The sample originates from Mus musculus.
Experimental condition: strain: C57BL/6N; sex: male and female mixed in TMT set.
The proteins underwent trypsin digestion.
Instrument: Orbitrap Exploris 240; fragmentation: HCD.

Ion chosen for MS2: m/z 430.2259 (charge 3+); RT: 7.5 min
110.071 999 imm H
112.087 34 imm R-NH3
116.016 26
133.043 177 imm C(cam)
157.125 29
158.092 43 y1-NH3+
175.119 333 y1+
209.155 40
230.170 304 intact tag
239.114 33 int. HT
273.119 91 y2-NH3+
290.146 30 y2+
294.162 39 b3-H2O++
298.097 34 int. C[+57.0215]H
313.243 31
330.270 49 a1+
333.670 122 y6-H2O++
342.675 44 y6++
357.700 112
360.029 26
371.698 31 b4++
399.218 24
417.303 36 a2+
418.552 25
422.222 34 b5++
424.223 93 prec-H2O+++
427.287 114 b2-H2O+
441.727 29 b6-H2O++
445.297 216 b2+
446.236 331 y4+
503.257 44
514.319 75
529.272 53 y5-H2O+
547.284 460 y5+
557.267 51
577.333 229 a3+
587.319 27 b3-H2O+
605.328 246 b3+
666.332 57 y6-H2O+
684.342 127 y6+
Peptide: K[+229.1629]SC[+57.0215]HTGVDR
Conf.: probable
Modified residues: a TMT 6/10/11-plex tag on K1 and carbamidomethylation on C3; Formula: C49[13C]4H90N17[15N]O17S; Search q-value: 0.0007; Measured neutral mass: 1287.656 Da; Residues the ladder does not order: K1-S2, G6-V7